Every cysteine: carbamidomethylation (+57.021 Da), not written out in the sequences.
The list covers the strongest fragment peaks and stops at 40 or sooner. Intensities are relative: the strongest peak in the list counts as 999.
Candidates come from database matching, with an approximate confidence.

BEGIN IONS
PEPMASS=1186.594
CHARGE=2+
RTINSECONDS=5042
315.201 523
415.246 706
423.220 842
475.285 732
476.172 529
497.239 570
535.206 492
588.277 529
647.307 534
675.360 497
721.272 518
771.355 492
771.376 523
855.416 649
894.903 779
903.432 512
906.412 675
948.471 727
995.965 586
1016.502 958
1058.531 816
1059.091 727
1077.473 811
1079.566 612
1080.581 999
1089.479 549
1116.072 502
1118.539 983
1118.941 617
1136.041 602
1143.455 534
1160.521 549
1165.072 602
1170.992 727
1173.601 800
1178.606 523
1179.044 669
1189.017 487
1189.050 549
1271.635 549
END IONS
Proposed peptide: GSLLGCSIDISSVLDM(+15.99)EAITFK (about even, 60%) or something else (about even, 40%)
Observed mass: 2371.173 Da
Matched peaks:
b(6): 588.277
y(7): 855.416
b(9): 903.432
b(10): 1016.502
b(13)-H2O: 1271.635

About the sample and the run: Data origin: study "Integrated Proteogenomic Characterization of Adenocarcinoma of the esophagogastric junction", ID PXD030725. Species: Homo sapiens. Enzyme used for proteolysis: trypsin. Recorded on autoflex.